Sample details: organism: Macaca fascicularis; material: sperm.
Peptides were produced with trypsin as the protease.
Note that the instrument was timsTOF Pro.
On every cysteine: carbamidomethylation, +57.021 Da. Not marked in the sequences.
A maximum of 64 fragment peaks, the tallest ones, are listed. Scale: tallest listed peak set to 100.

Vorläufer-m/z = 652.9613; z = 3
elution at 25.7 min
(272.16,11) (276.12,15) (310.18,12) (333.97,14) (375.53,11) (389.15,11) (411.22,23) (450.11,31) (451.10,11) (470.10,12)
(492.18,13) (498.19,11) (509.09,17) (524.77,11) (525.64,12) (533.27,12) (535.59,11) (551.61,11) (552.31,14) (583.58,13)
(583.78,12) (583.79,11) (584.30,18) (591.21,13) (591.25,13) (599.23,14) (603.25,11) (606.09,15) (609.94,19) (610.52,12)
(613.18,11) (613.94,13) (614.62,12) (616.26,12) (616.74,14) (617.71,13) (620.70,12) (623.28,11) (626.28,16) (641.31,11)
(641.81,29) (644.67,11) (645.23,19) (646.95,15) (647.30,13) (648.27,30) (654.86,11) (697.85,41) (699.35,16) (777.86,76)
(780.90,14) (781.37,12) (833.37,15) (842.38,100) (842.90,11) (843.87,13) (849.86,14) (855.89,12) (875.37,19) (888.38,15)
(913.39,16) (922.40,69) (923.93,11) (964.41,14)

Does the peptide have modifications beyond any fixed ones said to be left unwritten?
No modifications to list.

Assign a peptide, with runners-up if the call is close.
LCECLDTQRPCITYK (0.99)

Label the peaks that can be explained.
[(842.38, "y13++"), (777.86, "y12++"), (922.40, "y14++"), (697.85, "y11++"), (450.11, "internal CEC"), (411.22, "y3"), (913.39, "y14-H2O++"), (646.95, "prec-H2O+++"), (833.37, "y13-H2O++"), (647.30, "prec-NH3+++"), (533.27, "y8++"), (310.18, "y2"), (781.37, "y6"), (641.31, "y10++"), (524.77, "y8-NH3++"), (583.79, "y9++")]